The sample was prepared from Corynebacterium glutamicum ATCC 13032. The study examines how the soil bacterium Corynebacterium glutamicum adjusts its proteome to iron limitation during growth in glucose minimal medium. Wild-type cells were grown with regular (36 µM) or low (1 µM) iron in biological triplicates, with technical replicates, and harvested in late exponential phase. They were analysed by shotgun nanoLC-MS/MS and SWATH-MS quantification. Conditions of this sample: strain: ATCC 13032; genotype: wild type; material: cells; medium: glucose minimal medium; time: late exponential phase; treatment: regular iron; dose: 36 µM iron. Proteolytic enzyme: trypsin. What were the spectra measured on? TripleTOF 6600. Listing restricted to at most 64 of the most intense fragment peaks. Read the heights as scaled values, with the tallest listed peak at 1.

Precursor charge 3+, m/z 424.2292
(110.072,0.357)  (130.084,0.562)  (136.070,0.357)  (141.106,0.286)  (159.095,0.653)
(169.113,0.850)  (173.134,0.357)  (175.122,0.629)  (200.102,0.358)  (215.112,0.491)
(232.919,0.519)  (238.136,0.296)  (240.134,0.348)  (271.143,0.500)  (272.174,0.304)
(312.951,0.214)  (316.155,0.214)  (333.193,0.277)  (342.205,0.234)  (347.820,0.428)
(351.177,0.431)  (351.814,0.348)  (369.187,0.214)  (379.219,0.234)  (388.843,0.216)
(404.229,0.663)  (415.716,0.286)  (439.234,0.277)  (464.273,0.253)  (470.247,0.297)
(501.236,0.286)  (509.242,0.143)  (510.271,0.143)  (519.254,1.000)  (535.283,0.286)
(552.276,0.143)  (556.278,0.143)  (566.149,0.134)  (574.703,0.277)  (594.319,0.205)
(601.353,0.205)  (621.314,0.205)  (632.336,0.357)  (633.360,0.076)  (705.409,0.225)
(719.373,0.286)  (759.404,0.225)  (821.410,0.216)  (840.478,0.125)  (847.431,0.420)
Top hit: AQAPALSLDATGR
Certainty: near certain
PTMs: none | Elemental formula: C53H91N17O19 | Precursor mass error: -1.5 ppm | Bond coverage: 9 of 12 | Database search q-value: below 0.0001 | Protein match: Adenosine 5'-phosphosulfate reductase (cysH, Q8NLX0) | Order not fixed by the main ion series: A1-Q2, P4-A5, T11-G12
Annotation: y1 (175.122), y3 (333.193), y4 (404.229), y5 (519.254), y6 (632.336), y7 (719.373), b2 (200.102), b3 (271.143), b5 (439.234), y2-NH3 (215.112), y3-NH3 (316.155), y5-H2O (501.236), y7-H2O^2 (351.177), b6-NH3 (535.283), internal APA (240.134)